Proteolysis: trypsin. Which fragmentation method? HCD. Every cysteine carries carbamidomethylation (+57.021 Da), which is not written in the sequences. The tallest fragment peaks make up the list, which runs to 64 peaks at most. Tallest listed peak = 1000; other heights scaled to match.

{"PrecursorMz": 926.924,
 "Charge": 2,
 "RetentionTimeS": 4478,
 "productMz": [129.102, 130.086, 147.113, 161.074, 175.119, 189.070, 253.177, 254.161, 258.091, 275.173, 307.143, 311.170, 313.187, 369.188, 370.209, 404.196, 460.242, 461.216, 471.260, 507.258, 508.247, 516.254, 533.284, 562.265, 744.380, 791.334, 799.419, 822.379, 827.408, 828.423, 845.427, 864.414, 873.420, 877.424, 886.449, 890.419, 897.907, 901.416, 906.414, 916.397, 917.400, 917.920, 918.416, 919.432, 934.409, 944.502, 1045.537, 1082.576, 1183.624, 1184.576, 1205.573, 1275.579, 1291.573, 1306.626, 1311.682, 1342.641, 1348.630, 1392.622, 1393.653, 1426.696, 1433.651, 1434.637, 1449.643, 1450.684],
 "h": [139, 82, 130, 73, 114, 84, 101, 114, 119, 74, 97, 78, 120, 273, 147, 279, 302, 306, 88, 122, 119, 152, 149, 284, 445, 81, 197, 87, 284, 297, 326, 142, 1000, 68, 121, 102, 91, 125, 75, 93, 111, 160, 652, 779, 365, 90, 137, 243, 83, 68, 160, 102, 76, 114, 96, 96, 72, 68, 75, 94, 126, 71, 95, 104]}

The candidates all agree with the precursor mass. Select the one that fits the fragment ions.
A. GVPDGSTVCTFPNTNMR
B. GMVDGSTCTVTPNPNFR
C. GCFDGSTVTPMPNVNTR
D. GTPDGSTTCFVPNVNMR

Candidate B. The b and y ion matches total 2 for A, 11 for B, 1 for C and 2 for D.

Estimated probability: 99%
Fragment annotation: 161.074 a2, 175.119 y1, 189.070 b2, 516.254 y4-17, 533.284 y4, 744.380 y6, 845.427 y7, 917.920 parent-18^2+, 918.416 parent-17^2+, 944.502 y8, 1045.537 y9, 1205.573 y10, 1306.626 y11, 1393.653 y12, 1433.651 y13-17, 1450.684 y13